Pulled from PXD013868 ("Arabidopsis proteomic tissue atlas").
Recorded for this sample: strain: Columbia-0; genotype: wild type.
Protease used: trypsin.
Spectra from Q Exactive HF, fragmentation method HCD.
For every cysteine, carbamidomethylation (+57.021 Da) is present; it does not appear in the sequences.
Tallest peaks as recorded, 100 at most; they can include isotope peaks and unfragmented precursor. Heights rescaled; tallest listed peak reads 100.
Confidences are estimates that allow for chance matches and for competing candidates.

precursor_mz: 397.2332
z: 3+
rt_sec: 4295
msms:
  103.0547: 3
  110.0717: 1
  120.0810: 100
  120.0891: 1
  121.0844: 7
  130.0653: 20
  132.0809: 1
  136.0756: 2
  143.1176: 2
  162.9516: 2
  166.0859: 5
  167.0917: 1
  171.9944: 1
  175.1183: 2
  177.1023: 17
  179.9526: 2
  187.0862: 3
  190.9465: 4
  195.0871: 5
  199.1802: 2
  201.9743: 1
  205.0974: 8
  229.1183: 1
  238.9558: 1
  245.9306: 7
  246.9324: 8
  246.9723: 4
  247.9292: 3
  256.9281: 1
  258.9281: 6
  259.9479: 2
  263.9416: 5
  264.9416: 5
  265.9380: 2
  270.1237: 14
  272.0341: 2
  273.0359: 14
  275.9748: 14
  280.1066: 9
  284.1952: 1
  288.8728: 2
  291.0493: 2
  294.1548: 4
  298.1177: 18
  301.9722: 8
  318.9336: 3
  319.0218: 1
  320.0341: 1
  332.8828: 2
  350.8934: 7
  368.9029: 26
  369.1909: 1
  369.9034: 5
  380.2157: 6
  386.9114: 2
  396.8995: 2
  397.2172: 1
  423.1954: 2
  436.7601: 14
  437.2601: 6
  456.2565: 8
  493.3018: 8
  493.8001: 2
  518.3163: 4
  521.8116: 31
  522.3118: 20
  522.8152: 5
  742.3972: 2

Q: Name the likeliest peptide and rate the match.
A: FGIIFRPSPR
Posterior probability: 99%

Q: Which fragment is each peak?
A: imm(F) = 120.08, imm(F) isotope = 121.08, y(1)+ = 175.12, a(2)+ = 177.10, b(2)-H2O+ = 187.09, b(2)+ = 205.10, int. GII = 284.20, y(6)++ = 380.22, y(7)++ = 436.76, y(7)++ isotope = 437.26, y(4)+ = 456.26, y(8)++ = 493.30, y(8)++ isotope = 493.80, y(9)++ = 521.81, y(9)++ isotope = 522.31, y(9)++ 2nd isotope = 522.82, y(6)-NH3+ = 742.40

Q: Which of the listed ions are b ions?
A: b2.

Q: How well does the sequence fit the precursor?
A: Against the calculated m/z of 397.2329, the error is +0.8 ppm.